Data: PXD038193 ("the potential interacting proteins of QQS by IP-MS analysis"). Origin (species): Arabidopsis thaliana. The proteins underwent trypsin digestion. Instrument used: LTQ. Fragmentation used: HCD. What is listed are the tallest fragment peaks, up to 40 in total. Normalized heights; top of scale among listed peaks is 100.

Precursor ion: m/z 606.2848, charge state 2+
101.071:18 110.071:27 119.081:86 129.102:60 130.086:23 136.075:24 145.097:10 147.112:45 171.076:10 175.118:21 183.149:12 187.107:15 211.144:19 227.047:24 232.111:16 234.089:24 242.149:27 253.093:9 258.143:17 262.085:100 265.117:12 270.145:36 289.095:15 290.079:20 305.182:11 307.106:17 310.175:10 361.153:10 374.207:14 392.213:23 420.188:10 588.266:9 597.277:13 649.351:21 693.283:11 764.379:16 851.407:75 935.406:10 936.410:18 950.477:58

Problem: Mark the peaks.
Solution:
b2 262.09
y9 851.41
y1-H2O 129.10
y10 950.48
y1 147.11
a2 234.09
y4 392.21
y1-NH3 130.09
y7 649.35
int GSI 258.14
y8 764.38
int VS 187.11
precursor-H2O 2+ 597.28
y3 305.18
b3 361.15

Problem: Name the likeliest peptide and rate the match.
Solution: TC(cam)VSDGSISSAK
Reliability: 0.99
Close rivals: none

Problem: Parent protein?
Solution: Probable histone-arginine methyltransferase 1.4 (PRMT14, A3KPF2), residues 74 to 85.

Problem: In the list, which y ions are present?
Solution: y1, y3, y4, y7, y8, y9 and y10.

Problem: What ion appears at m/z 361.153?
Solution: The m/z 361.153 peak is b3, meaning the first 3 residues (TCV), charge 1+.

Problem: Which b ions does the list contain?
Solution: b2 and b3.